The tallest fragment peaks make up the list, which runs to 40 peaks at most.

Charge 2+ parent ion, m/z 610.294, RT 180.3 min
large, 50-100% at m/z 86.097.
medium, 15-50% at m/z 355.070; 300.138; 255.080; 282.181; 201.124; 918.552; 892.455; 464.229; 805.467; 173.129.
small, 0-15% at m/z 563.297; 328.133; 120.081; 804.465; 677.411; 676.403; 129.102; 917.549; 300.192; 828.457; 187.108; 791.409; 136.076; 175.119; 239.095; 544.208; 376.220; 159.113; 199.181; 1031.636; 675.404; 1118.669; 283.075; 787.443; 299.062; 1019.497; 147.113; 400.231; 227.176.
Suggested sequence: C[Nethylmaleimide]VTDLVAM[Oxidation]AR
Probability correct: 0.99
Also possible: none in contention
Mods: N-ethylmaleimide on C1 and oxidation on M8
Formula: C50H86N14O17S2
Monoisotopic mass: 1218.5737 Da
Intensity explained: 40%
Cleavages seen: 6 of 9
Marked peaks: 175.12 y1 | 464.23 y4 | 563.30 y5 | 791.41 y7 | 892.46 y8 | 328.13 b2 | 544.21 b4 | 400.23 y4-CH4SO | 828.46 y8-CH4SO | 300.14 a2 | 86.10 Imm-L/I

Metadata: The sample was obtained from Drosophila melanogaster. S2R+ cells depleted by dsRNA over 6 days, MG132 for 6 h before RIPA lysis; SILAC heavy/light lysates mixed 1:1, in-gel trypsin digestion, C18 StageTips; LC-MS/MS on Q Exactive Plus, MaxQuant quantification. Sample details: strain: S2R+; material: cells; genotype: control knockdown (lacZ dsRNA). The digesting enzyme was trypsin. Setup: Q Exactive Plus, HCD.